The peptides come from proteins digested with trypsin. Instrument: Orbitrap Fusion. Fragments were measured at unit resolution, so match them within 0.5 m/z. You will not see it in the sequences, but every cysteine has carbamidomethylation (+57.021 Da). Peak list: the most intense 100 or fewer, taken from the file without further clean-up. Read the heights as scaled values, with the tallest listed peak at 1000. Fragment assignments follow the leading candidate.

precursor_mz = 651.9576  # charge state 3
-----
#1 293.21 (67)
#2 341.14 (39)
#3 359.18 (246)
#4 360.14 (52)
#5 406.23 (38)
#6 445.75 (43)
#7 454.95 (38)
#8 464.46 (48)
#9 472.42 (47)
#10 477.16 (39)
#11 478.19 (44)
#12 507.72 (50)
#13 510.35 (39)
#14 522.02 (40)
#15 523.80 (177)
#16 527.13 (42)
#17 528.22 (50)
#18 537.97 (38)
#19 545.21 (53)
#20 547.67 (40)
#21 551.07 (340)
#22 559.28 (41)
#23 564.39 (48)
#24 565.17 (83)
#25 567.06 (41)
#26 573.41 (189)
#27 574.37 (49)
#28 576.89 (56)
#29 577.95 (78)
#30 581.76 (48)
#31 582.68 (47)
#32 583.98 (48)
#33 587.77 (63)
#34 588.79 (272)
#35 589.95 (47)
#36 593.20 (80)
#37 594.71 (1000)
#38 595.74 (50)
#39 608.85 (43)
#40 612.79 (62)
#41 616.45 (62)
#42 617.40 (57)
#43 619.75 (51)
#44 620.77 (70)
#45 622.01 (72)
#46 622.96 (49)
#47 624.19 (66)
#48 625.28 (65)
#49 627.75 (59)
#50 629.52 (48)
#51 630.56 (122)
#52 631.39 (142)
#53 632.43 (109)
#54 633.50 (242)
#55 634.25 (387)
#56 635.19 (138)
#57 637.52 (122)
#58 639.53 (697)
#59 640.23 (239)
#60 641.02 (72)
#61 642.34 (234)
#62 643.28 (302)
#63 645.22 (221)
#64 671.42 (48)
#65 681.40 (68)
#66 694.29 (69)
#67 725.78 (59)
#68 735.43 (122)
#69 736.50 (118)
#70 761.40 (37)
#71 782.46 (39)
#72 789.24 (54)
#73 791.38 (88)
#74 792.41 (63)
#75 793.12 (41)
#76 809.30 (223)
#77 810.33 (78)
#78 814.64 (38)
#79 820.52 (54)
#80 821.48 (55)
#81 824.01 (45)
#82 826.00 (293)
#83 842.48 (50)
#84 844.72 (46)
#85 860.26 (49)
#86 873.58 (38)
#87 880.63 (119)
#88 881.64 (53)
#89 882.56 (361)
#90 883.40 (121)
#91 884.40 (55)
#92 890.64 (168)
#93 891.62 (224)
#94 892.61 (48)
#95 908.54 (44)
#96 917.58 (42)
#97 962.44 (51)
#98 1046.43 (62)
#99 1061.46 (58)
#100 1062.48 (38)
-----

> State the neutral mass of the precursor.
The value is 1952.851 Da, the product of (m/z − 1.00728) and 3.

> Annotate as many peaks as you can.
478.19 y4, 593.20 y5 +D, 694.29 y6 +T, 809.30 y7 +D, 908.54 y8 +V, 1046.43 b9, 523.80 b9 2+, 573.41 b10 2+ +V, 890.64 b16 2+, 810.33 y7 M+1

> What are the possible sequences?
DQIHNAGFYVDTDSTDR (confidence 99%)

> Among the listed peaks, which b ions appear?
b9, b10 and b16.